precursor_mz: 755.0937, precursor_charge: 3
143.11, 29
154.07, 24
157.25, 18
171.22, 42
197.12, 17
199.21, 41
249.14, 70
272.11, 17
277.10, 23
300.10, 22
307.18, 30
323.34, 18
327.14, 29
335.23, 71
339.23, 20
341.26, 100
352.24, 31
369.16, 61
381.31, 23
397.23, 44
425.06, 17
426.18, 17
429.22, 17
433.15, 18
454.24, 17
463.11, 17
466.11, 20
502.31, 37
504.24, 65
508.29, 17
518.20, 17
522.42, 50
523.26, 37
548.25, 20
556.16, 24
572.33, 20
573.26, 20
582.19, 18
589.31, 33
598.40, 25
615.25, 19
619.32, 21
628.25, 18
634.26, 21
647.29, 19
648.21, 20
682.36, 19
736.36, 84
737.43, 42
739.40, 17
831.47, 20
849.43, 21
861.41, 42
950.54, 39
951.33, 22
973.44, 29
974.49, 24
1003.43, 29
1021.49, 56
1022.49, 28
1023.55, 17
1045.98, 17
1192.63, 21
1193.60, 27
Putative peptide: YIVDGVVNLVGLATIFSGQGLK
P(correct): 90%
Mods: none; Elemental formula: C105H171N25O30; Monoisotopic mass: 2262.2624 Da; Precursor mass error: -1.4 ppm; Matched intensity: 28%; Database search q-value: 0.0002; From protein: NAD(P)H dehydrogenase, subunit NdhF3 family (Tery_3853, Q10XX9); Neutral mass: 2262.259 Da
Annotation:
- a2, 249.14
- b2, 277.10
- y5, 502.31
- b5, 548.25
- y6, 589.31
- a6, 619.32
- b6, 647.29
- y7, 736.36
- y7+i, 737.43
- y8-H2O, 831.47
- y8, 849.43
- y9, 950.54
- b9, 973.44
- y10, 1021.49
- y10+i, 1022.49

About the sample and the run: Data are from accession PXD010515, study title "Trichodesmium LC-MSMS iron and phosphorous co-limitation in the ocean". Taxonomy: Trichodesmium erythraeum IMS101. Sample details: strain: IMS101. The digesting enzyme was trypsin. Instrument = Orbitrap Fusion. MS2 resolution: low (0.5 m/z tolerance).